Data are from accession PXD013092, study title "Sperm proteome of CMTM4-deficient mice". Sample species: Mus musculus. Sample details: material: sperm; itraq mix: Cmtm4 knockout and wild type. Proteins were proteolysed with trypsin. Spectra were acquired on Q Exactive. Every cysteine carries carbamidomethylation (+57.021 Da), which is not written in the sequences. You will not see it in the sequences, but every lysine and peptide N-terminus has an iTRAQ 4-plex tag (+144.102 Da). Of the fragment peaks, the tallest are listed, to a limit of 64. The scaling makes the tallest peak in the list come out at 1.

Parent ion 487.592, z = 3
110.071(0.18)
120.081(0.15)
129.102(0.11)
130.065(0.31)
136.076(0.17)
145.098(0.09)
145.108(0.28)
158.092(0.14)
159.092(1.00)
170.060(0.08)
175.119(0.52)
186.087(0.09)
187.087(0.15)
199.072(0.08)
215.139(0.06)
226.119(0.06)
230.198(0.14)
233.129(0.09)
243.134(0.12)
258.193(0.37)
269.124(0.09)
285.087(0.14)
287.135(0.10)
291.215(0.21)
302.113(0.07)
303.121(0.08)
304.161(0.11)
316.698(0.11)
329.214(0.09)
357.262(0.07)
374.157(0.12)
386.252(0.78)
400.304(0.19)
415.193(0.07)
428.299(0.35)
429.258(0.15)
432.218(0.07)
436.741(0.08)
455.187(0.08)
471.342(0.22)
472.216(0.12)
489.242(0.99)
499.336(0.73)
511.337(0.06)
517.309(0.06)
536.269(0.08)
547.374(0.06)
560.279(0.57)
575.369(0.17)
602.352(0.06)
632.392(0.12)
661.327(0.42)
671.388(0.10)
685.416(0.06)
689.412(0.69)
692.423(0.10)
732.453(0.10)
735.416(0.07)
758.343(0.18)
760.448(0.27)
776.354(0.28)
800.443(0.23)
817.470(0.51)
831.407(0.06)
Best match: LQIWDTAGQER
Match confidence: low, 45%
Not ruled out: LQLWDTAGQER, low, 45%
Mass alone cannot separate the I and L versions.
Observed mass: 1459.754 Da
Ion assignments for the first candidate: 145.108 intact tag, 158.092 y1-NH3, 159.092 W immonium, 175.119 y1, 186.087 int(GQ), 230.198 a1, 258.193 b1, 287.135 y2-NH3, 302.113 int(WD), 304.161 y2, 386.252 b2, 415.193 y3-NH3, 432.218 y3, 471.342 a3, 472.216 y4-NH3, 489.242 y4, 499.336 b3, 560.279 y5, 661.327 y6, 685.416 b4, 758.343 y7-H2O, 776.354 y7, 800.443 b5